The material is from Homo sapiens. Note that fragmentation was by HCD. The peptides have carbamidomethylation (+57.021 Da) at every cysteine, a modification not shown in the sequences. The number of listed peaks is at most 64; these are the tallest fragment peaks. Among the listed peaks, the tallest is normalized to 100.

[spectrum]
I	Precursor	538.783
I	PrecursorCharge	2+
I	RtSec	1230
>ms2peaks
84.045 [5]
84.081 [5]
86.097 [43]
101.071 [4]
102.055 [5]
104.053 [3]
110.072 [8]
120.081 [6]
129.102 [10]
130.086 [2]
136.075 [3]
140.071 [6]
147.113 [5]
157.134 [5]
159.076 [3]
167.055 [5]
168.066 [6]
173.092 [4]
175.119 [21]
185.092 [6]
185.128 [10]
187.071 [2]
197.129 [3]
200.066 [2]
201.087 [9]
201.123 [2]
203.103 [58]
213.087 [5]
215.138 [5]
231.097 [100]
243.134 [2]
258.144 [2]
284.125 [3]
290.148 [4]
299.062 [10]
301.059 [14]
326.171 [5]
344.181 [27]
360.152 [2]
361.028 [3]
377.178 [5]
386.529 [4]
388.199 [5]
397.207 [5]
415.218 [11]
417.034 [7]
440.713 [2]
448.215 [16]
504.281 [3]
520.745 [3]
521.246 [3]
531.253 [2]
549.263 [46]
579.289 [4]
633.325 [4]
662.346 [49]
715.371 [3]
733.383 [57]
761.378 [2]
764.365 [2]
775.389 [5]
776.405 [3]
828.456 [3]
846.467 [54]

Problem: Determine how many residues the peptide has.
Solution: Residues: 10.

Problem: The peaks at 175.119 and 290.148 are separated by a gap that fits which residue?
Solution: For a gap of 115.029, the match is aspartate (D), with residue mass 115.027.

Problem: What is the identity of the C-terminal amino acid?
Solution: Arginine [R].

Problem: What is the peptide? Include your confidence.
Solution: TELALTASDR [high]

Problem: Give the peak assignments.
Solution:
84.05,Imm-E-H2O
86.10,Imm-L/I
102.06,Imm-E
157.13,internal LA-CO
159.08,internal AS
173.09,internal TA
175.12,y1
185.13,internal LA
197.13,internal LT-H2O
203.10,a2
213.09,b2-H2O
215.14,internal LT
231.10,b2
243.13,internal EL
290.15,y2
326.17,b3-H2O
344.18,b3
360.15,y3-NH3
377.18,y3
397.21,b4-H2O
415.22,b4
448.22,y4
531.25,y5-H2O
549.26,y5
662.35,y6
715.37,y7-H2O
733.38,y7
828.46,y8-H2O
846.47,y8

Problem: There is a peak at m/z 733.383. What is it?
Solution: Ion: y7. m/z: 733.383. Corresponds to the last 7 residues (ALTASDR), charge 1+.